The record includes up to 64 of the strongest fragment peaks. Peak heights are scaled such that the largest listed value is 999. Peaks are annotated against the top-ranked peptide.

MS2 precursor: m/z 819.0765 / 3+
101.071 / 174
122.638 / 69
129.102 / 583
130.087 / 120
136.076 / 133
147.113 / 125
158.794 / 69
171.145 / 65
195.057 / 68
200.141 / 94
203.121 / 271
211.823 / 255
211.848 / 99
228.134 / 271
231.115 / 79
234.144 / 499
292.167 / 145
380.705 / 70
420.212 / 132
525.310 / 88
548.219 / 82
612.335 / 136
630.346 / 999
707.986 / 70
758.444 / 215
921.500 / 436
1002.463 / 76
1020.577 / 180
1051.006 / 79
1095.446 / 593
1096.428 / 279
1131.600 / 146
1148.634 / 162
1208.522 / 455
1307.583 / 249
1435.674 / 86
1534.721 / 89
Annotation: 147.113 = y1 +K | 234.144 = y2 +S | 420.212 = y4 +GE | 630.346 = y6 +PI | 758.444 = y7 +K | 921.500 = y8 +Y | 1020.577 = y9 +V | 1148.634 = y10 +Q | 231.115 = b2 +MV | 1095.446 = b9 | 548.219 = b9(2+) | 1208.522 = b10 +I | 1307.583 = b11 +V | 1435.674 = b12 +Q | 1534.721 = b13 +V | 129.102 = y1-H2O | 130.087 = y1-NH3 | 612.335 = y6-H2O | 1131.600 = y10-NH3 | 203.121 = a2 | 200.141 = internal-VQ-CO | 228.134 = internal-VQ | 292.167 = internal-YK | 101.071 = imm. Q | 136.076 = imm. Y
Call: MVYREEN(deam)GDIVQVYKPIGESK 0.85
PTMs: deamidation on N7 | Share of listed intensity explained: 83% | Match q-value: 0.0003 | Precursor neutral mass: 2454.208 Da

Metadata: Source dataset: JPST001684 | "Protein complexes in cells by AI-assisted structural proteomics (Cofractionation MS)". Sample: Bacillus subtilis subsp. subtilis str. 168. Experimental condition: strain: 168. The protease used was trypsin. MS/MS acquired on Q Exactive.